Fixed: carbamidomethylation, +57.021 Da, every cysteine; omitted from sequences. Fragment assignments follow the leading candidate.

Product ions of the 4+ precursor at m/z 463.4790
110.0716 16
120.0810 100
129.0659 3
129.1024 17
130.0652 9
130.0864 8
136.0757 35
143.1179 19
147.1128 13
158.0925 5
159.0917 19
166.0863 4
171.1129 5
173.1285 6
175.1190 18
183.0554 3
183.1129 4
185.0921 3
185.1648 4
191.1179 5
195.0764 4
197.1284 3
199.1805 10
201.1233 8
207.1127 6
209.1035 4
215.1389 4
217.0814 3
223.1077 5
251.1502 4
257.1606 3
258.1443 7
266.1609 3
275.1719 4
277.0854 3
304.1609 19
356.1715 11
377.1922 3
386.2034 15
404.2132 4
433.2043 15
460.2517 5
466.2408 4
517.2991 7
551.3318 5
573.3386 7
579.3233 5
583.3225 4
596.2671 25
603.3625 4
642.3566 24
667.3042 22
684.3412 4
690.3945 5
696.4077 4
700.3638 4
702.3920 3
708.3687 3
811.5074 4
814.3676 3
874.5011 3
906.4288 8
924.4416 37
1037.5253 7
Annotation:
* 175.1190 = y1
* 304.1609 = y2
* 433.2043 = y3
* 596.2671 = y4
* 667.3042 = y5
* 814.3676 = y6
* 266.1609 = b2
* 466.2408 = b4
* 579.3233 = b5
* 708.3687 = b6
* 924.4416 = b8
* 1037.5253 = b9
* 158.0925 = y1-NH3
* 377.1922 = b3-H2O
* 906.4288 = b8-H2O
* 551.3318 = a5
* 217.0814 = internal TD
* 110.0716 = imm(H)
* 120.0810 = imm(F)
* 136.0757 = imm(Y)
Shortlist:
1) KHEAIETDIFAYEER [almost certain]
PTMs: none
Bond coverage: 11 of 14
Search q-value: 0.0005
Neutral mass: 1849.887 Da
Order taken from the database: K1-H2, E3-A4, T7-D8

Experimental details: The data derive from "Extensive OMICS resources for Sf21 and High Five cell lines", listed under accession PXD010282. Species listed for the study: Spodoptera frugiperda and Trichoplusia ni. Recorded for this sample: strain: Sf21; material: cells; extract: tryptic peptides, high pH reversed-phase prefractionated; method: MaxQuant Andromeda peak list, HCD FTMS. enzyme=trypsin. Peaks come from MaxQuant's processed lists, in which most multiply charged fragments are given as 1+.